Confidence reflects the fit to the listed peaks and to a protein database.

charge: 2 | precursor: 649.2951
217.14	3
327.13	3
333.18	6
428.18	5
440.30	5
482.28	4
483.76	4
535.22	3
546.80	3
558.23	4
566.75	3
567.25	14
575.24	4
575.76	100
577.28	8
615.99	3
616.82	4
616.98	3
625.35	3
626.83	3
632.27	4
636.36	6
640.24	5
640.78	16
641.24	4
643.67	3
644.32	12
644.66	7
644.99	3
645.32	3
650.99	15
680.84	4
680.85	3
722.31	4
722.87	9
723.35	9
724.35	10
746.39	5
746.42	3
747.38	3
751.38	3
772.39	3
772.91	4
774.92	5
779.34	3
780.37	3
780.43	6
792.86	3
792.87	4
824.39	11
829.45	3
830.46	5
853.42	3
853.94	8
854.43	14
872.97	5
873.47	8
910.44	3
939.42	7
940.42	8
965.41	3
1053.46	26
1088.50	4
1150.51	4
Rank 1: FPNDTFGWEGK 0.99
Modified residues: none
Matched intensity: 49%
Cleavages seen: 8 of 10
Residues whose order the peaks leave open: E9-K11
Ions assigned:
m/z 327.13: internal PND
m/z 333.18: y(3)
m/z 428.18: internal PNDT
m/z 566.75: y(10)-H2O^2
m/z 567.25: y(10)-NH3^2
m/z 575.24: b(5)
m/z 575.76: y(10)^2
m/z 640.78: prec-NH3^2
m/z 722.31: b(6)
m/z 723.35: y(6)
m/z 779.34: b(7)
m/z 824.39: y(7)
m/z 939.42: y(8)
m/z 940.42: y(8) isotope
m/z 965.41: b(8)
m/z 1053.46: y(9)
m/z 1150.51: y(10)

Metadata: The sample under study is from Flavobacterium sp. F52. Digestion protease: trypsin. Tandem mass spectra were obtained on Orbitrap Fusion.